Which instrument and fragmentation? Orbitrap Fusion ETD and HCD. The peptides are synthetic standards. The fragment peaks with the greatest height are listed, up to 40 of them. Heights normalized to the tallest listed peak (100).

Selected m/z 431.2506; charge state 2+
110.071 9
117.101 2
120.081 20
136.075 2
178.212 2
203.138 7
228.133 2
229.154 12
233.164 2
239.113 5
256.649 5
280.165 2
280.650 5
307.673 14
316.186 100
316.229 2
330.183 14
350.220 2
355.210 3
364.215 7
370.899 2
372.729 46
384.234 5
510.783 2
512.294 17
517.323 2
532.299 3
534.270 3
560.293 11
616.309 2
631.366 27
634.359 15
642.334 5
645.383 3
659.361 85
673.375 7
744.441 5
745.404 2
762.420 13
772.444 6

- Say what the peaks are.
  203.138  y2+ +IA
634.359  y5+ +RQF
762.420  y6+ +Q
228.133  b2+ +VQ
384.234  b3+ +R
512.294  b4+ +Q
256.649  b4++
659.361  b5+ +F
330.183  b5++
772.444  b6+ +I
745.404  y6-NH3+
642.334  b5-NH3+
631.366  a5+
560.293  int QRQF
120.081  Imm-F

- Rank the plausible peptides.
  VQRQFIA
Probability: 99%

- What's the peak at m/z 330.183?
  The signal at m/z 330.183 is annotated b5++: the first 5 residues (VQRQF), charge 2+.

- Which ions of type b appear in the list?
  b2, b3, b4, b5 and b6.

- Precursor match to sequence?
  Referenced to the computed m/z of 431.2507, the error is -0.2 ppm.

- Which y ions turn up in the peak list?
  y2, y5 and y6.